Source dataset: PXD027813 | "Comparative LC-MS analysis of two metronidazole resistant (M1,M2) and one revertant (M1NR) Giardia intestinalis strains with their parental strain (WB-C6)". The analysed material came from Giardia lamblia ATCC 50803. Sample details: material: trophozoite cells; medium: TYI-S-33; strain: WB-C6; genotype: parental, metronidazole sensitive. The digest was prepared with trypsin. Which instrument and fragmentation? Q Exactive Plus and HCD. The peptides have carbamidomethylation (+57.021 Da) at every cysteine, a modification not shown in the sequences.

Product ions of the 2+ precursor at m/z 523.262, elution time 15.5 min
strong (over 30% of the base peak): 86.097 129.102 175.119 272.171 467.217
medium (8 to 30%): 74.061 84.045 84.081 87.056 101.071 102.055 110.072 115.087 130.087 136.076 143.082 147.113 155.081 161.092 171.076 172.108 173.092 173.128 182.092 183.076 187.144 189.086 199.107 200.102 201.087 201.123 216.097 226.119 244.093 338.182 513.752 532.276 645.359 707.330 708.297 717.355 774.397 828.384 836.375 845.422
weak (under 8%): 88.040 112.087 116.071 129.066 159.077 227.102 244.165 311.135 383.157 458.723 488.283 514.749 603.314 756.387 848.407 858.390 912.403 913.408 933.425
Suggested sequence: EAAELEQQK 99%
Calculated monoisotopic mass: 1044.5088 Da
Share of listed intensity explained: 41%
Backbone bonds with an ion: 5 of 8
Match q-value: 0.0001
Identified fragments:
m/z 86.097: imm(L/I)
m/z 129.102: y1-H2O
m/z 102.055: a1
m/z 84.081: imm(K-NH3)
m/z 101.071: imm(Q)
m/z 201.087: b2
m/z 173.092: a2
m/z 147.113: y1
m/z 645.359: y5
m/z 84.045: imm(E-H2O)
m/z 845.422: y7
m/z 183.076: b2-H2O
m/z 532.276: y4
m/z 774.397: y6
m/z 130.087: y1-NH3
m/z 383.157: b4-H2O
m/z 514.749: parent-NH3++
m/z 756.387: y6-H2O